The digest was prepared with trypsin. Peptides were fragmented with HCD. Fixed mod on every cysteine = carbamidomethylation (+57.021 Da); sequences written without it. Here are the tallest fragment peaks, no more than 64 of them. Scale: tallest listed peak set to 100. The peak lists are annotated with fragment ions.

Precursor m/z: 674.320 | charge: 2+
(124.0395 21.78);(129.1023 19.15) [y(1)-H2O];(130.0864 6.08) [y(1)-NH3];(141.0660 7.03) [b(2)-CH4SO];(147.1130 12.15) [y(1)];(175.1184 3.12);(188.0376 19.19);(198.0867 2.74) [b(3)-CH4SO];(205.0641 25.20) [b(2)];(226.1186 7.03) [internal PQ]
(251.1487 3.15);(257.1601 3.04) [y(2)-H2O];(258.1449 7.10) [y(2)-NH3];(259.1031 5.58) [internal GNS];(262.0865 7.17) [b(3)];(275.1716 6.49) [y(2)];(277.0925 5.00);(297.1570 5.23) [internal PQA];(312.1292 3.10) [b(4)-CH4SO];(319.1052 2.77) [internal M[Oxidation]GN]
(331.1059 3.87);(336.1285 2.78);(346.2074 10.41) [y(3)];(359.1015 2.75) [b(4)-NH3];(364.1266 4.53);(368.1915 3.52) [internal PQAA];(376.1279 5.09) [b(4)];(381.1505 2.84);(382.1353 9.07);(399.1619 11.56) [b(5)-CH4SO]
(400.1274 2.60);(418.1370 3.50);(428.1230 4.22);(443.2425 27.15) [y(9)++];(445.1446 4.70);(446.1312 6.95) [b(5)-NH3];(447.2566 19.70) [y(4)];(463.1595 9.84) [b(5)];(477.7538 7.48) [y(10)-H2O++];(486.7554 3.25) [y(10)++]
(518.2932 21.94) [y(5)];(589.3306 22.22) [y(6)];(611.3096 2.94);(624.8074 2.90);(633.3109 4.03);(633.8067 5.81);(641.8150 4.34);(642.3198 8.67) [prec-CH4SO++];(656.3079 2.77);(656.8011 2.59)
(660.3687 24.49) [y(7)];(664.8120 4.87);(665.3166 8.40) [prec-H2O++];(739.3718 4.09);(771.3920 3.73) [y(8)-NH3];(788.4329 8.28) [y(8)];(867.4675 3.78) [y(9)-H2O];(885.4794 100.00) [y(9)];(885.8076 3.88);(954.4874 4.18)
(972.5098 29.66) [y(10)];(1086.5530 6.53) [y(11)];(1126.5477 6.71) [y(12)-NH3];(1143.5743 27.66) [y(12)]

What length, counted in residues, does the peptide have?
It has 14 residues.

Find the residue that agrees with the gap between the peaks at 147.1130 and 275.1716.
The residue matching the gap of 128.0586 is glutamine (Q), residue mass 128.0586.

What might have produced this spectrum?
GM[Oxidation]GNSPQAAATAQK (prob. 99%)